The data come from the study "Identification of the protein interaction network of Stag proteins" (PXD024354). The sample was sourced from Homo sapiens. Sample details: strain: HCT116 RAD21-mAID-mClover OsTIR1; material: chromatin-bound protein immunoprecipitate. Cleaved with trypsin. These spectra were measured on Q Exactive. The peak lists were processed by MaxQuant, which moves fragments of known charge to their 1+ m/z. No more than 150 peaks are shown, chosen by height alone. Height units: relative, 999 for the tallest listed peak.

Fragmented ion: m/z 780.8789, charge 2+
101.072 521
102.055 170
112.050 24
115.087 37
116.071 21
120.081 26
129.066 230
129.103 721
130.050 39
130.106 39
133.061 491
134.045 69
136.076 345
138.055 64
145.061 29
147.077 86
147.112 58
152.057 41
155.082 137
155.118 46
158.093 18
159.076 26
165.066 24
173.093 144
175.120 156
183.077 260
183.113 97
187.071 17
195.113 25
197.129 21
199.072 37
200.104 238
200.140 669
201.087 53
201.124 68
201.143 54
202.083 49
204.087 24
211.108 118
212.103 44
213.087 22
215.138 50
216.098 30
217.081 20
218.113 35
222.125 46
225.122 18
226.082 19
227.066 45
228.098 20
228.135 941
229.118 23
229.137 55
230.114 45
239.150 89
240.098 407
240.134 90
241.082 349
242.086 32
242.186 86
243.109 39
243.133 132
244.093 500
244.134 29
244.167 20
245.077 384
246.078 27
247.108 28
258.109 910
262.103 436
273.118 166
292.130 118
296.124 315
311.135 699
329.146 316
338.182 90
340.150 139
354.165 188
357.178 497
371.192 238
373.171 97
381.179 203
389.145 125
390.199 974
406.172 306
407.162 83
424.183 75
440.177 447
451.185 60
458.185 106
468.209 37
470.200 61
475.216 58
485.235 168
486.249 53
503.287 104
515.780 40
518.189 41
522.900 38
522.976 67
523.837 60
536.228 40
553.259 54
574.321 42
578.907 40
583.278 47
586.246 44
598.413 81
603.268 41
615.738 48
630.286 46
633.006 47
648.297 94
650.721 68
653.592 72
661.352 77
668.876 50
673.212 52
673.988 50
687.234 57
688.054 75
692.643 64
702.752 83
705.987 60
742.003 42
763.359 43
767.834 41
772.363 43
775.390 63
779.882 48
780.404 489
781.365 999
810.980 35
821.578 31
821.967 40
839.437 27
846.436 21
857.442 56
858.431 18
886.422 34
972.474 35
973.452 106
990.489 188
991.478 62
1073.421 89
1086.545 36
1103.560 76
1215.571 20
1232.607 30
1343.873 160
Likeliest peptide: EAQELSQNSAIKQD (0.99)
Modifications: none
Calculated mass: 1559.7427 Da
Matched intensity: 32%
Bonds covered: 11 of 13
Cleavage: one end was not made by the enzyme
Order taken from the database: E1-A2, S6-Q7
Peak identities:
y1: 134.045
y2: 262.103
y3: 390.199
y4: 503.287
y5: 574.321
y6: 661.352
y7: 775.390
y9: 990.489
y10: 1103.560
y11: 1232.607
b2: 201.087
b3: 329.146
b4: 458.185
y2-H2O: 244.093
y2-NH3: 245.077
y3-NH3: 373.171
y4-NH3: 486.249
y8-NH3: 886.422
y9-H2O: 972.474
y9-NH3: 973.452
y10-NH3: 1086.545
y11-NH3: 1215.571
b2-H2O: 183.077
b3-H2O: 311.135
b4-H2O: 440.177
b5-H2O: 553.259
a1: 102.055
a2: 173.093
precursor-NH3(2+): 772.363
internal-NSA: 273.118
internal-QEL: 371.192
immonium Q: 101.072
y2-NH3 isotope: 246.078